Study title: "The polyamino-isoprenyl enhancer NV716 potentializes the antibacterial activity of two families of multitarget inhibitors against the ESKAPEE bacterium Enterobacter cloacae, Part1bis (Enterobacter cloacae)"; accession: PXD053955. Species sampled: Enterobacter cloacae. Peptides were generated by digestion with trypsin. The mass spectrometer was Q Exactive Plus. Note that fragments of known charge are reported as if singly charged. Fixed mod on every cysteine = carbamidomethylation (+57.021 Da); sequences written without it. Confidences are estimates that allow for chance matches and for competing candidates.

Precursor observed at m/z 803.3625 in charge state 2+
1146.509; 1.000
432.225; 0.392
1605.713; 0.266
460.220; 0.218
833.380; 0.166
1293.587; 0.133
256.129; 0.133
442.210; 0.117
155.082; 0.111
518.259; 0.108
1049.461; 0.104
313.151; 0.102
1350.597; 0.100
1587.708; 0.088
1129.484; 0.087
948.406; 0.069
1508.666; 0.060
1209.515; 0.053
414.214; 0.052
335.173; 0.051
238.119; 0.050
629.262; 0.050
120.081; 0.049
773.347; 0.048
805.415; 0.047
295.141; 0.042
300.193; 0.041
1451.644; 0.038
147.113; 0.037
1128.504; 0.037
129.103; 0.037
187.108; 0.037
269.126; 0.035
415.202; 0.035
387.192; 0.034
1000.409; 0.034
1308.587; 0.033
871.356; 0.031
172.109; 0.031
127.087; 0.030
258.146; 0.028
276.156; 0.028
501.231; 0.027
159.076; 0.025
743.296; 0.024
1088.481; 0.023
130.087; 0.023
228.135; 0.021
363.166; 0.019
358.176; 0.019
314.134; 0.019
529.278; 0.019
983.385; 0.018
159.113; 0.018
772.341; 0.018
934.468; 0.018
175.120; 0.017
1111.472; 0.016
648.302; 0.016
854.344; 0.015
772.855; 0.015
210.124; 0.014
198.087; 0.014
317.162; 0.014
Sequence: PGTGFPTDWENQEK (99%)
Molecular formula: C71H100N18O25
Calculated monoisotopic mass: 1604.7107 Da
Backbone bonds with an ion: 11 of 13
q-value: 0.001
Organism: Enterobacter cloacae
Precursor neutral mass: 1604.710 Da
Fragment matches: {"immonium F": 120.081, "a2": 127.087, "y1-H2O": 129.103, "y1-NH3": 130.087, "y1": 147.113, "b2": 155.082, "internal GT": 159.076, "a3": 228.135, "b3-H2O": 238.119, "b3": 256.129, "y2-H2O": 258.146, "y2": 276.156, "b4-H2O": 295.141, "b4": 313.151, "internal PTD": 314.134, "internal GTGF": 363.166, "y3-NH3": 387.192, "a5": 432.225, "b5-H2O": 442.210, "b5": 460.220, "y4-NH3": 501.231, "y4": 518.259, "internal PTDWE": 629.262, "internal PTDWEN": 743.296, "b8": 773.347, "y6": 833.380, "y7": 948.406, "y8": 1049.461, "y9-H2O": 1128.504, "y9-NH3": 1129.484, "y9": 1146.509, "y10": 1293.587, "y11": 1350.597, "y12": 1451.644, "y13": 1508.666, "prec": 1605.713}